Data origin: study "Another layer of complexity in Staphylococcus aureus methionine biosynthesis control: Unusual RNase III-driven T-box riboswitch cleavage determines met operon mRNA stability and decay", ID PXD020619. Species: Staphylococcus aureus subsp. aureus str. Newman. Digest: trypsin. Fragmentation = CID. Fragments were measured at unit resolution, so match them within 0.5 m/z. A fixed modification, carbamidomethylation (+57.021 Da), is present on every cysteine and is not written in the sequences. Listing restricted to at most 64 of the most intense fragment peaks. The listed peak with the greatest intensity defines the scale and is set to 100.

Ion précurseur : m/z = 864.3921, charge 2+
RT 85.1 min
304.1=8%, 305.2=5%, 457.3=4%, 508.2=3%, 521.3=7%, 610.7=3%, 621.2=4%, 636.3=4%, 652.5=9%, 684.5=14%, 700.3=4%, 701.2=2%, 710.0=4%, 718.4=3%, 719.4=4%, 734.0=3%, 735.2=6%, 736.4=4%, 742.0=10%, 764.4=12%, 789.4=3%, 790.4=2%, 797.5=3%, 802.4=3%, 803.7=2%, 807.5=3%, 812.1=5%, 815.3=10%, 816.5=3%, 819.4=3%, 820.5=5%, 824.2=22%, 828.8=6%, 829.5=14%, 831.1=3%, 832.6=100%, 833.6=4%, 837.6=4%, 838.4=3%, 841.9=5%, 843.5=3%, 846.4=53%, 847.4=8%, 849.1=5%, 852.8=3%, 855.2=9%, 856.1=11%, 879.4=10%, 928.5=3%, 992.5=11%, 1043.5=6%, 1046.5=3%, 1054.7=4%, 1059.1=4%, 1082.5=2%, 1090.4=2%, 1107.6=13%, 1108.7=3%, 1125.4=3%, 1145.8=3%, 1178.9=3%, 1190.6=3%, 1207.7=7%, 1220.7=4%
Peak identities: y4+ 521.3, y5+ 636.3, y6+ 764.4, y7+ 879.4, y8+ 992.5, y9+ 1107.6, y10+ 1220.7, y11++ 684.5, y12++ 742.0, y13++ 807.5, b4+ 508.2, b5+ 621.2, b6-NH3+ 719.4, precursor-H2O++ 855.2, y9+ isotope 1108.7
Sequence: NMDFLDIDKDM[Oxidation]AQR
Posterior probability: 99%
Next best: nothing close
Mods: oxidation on M11 | Formula: C71H114N20O26S2 | Calculated monoisotopic mass: 1726.7655 Da | Mass error: +2.4 ppm | Share of listed intensity explained: 22% | Neutral mass: 1726.770 Da | Order not shown by the fragments: M11-R14